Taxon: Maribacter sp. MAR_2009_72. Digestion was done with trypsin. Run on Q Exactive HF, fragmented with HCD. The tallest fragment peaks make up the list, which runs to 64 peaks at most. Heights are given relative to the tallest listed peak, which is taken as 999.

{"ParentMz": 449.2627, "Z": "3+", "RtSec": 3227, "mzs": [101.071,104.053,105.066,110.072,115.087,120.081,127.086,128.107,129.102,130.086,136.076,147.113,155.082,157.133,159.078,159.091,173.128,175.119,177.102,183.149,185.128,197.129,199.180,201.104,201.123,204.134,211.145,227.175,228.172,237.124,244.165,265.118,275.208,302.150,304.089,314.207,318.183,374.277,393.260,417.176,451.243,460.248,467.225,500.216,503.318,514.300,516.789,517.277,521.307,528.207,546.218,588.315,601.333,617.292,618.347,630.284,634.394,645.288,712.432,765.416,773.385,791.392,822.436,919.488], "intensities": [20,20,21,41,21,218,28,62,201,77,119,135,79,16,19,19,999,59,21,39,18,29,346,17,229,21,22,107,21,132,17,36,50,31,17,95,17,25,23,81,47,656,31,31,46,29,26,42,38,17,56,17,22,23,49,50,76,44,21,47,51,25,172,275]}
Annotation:
y1 +K 147.113
y2 +K 275.208
y3 +V 374.277
y4 +E 503.318
y5 +D 618.347
y6 +F 765.416
y7 +G 822.436
y8 +P 919.488
y8^2 460.248
y9^2 +I 516.789
b2 +SI 201.123
b3 +L 314.207
y1-H2O 129.102
y1-NH3 130.086
y8-H2O^2 451.243
a2 173.128
internal-PG-CO 127.086
internal-PG 155.082
internal-IP-CO 183.149
internal-IL-CO 199.180
internal-IP 211.145
internal-IL 227.175
internal-VK 228.172
internal-PGF 302.150
internal-PGFD 417.176
internal-PGFDE 546.218
internal-PGFDEV 645.288
immonium F 120.081
Candidates:
* SILIPGFDEVKK, 99%
Modifications: none
Theoretical neutral mass: 1344.7653 Da
Precursor error: +0.7 ppm
Share of listed intensity explained: 77%
Bond coverage: 10 of 11
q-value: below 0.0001
Protein match: Homoserine kinase (thrB, A0ABY0U4E6)